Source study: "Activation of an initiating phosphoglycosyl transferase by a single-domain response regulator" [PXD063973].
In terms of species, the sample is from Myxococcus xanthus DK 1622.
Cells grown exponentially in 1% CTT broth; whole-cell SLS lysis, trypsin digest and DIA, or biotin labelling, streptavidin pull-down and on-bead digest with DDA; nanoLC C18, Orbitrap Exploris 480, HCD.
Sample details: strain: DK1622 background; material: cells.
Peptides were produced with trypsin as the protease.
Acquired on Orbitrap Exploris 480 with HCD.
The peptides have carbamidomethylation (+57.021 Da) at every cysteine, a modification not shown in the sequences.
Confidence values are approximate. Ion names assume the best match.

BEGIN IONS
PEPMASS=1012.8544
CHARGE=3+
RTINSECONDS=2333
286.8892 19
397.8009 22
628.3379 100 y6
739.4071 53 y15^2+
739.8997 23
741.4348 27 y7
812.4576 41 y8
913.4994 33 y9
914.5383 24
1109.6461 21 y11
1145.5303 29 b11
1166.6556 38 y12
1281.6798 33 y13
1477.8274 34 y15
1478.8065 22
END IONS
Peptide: LQPGMDADFVALSVDPVDGPVTALPGAEVR
Chance of being right: 0.90
Protein match: Lipoprotein (MXAN_0659, Q1DEJ6)
Location: 556-585
Organism: Myxococcus xanthus
Precursor neutral mass: 3035.541 Da